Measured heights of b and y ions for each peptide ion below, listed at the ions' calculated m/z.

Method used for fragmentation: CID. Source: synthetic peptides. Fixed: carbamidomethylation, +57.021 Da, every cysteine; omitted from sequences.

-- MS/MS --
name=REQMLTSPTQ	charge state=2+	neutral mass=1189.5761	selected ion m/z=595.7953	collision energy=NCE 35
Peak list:
* 846.414=100 <b7>
* 759.382=94 <b6>
* 432.209=82 <y4>
* 345.177=73 <y3>
* 658.334=48 <b5>
* 533.257=38 <y5>
* 1044.514=34 <b9>
* 522.761=18 <b9^2>
* 545.250=11 <b4>
* 414.210=8 <b3>
* 646.341=7 <y6>
* 248.124=7 <y2>
* 777.381=4 <y7>
* 472.237=2 <b8^2>
* 905.440=2 <y8>
* 286.151=2 <b2>
* 943.467=2 <b8>
* 380.195=1 <b6^2>
* 1034.482=1 <y9>

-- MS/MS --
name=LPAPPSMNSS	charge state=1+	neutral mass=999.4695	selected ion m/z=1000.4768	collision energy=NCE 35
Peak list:
* 719.303=100 <y7>
* 790.340=11 <y8>
* 694.359=7 <b7>
* 895.434=5 <b9>
* 887.393=4 <y9>
* 808.402=4 <b8>
* 622.250=4 <y6>
* 563.319=1 <b6>
* 379.234=1 <b4>
* 525.197=1 <y5>
* 476.287=1 <b5>
* 282.181=1 <b3>
* 438.165=1 <y4>
* 307.125=1 <y3>

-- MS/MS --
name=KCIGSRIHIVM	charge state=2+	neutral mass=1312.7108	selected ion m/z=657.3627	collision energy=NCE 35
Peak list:
* 582.837=100 <b10^2>
* 533.303=64 <b9^2>
* 593.315=40 <y10^2>
* 476.761=14 <b8^2>
* 912.508=12 <y8>
* 1185.623=11 <y10>
* 1025.592=10 <y9>
* 952.515=6 <b8>
* 815.456=5 <b7>
* 499.270=4 <y4>
* 702.372=4 <b6>
* 546.270=3 <b5>
* 1065.599=3 <b9>
* 402.217=3 <b3>
* 289.133=2 <b2>
* 855.487=2 <y7>
* 249.127=2 <y2>
* 1164.667=2 <b10>
* 768.455=2 <y6>
* 362.211=2 <y3>
* 428.247=1 <y7^2>
* 513.300=1 <y9^2>
* 306.681=1 <y5^2>
* 459.238=1 <b4>
* 408.231=1 <b7^2>

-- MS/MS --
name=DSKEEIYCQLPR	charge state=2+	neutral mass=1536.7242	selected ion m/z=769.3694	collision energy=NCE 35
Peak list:
* 711.856=100 <y11^2>
* 836.408=94 <y6>
* 1078.535=53 <y8>
* 949.492=44 <y7>
* 1207.578=41 <y9>
* 673.345=39 <y5>
* 668.340=37 <y10^2>
* 702.330=23 <b6>
* 1266.567=19 <b10>
* 272.172=18 <y2>
* 460.204=11 <b4>
* 589.246=11 <b5>
* 865.394=10 <b7>
* 513.216=10 <b8^2>
* 513.314=10 <y4>
* 385.256=9 <y3>
* 1153.483=6 <b9>
* 1025.424=4 <b8>
* 331.161=3 <b3>
* 1363.620=1 <b11>
* 604.292=1 <y9^2>
* 682.314=1 <b11^2>
* 633.787=1 <b10^2>
* 539.771=1 <y8^2>
* 1335.673=1 <y10>
* 475.250=1 <y7^2>
* 577.245=1 <b9^2>
* 418.708=1 <y6^2>
* 433.201=1 <b7^2>

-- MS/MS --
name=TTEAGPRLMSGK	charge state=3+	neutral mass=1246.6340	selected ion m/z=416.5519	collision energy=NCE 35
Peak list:
* 523.277=100 <y10^2>
* 573.800=19 <y11^2>
* 458.755=17 <y9^2>
* 203.103=9 <b2>
* 423.237=8 <y8^2>
* 394.726=4 <y7^2>
* 403.182=2 <b4>
* 460.204=1 <b5>
* 332.145=1 <b3>
* 551.271=1 <b11^2>
* 357.182=1 <b7^2>
* 147.113=1 <y1>
* 204.134=1 <y2>
* 291.166=1 <y3>
* 479.245=1 <b9^2>
* 535.291=1 <y5>
* 422.207=1 <y4>
* 268.149=1 <y5^2>
* 557.257=1 <b6>
* 916.503=1 <y9>
* 845.466=1 <y8>
* 691.392=1 <y6>
* 713.358=1 <b7>

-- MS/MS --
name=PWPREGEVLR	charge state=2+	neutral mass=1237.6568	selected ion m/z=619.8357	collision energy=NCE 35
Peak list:
* 478.270=100 <y8^2>
* 852.400=64 <b7>
* 1064.552=59 <b9>
* 387.271=47 <y3>
* 573.336=38 <y5>
* 284.139=37 <b2>
* 571.309=32 <y9^2>
* 702.378=27 <y6>
* 537.293=23 <b4>
* 955.532=22 <y8>
* 951.468=21 <b8>
* 666.336=19 <b5>
* 476.238=12 <b8^2>
* 516.314=12 <y4>
* 532.780=11 <b9^2>
* 175.119=10 <y1>
* 723.357=6 <b6>
* 381.192=6 <b3>
* 288.203=5 <y2>
* 362.182=4 <b6^2>
* 858.479=3 <y7>
* 287.171=2 <y5^2>
* 1141.611=1 <y9>

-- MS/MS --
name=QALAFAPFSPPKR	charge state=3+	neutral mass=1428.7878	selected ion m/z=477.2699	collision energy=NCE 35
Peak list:
* 450.259=100 <y8^2>
* 523.793=77 <y9^2>
* 559.311=52 <y10^2>
* 615.853=40 <y11^2>
* 414.740=37 <y7^2>
* 584.352=20 <y5>
* 497.319=8 <y4>
* 828.473=5 <y7>
* 249.163=4 <y4^2>
* 292.679=4 <y5^2>
* 313.187=4 <b3>
* 200.103=3 <b2>
* 651.372=3 <y12^2>
* 366.214=2 <y6^2>
* 400.267=2 <y3>
* 602.330=2 <b6>
* 731.420=2 <y6>
* 384.224=1 <b4>
* 175.119=1 <y1>
* 628.345=1 <b12^2>
* 303.214=1 <y2>
* 531.293=1 <b5>
* 846.451=1 <b8>
* 699.382=1 <b7>
* 933.483=1 <b9>
* 899.510=1 <y8>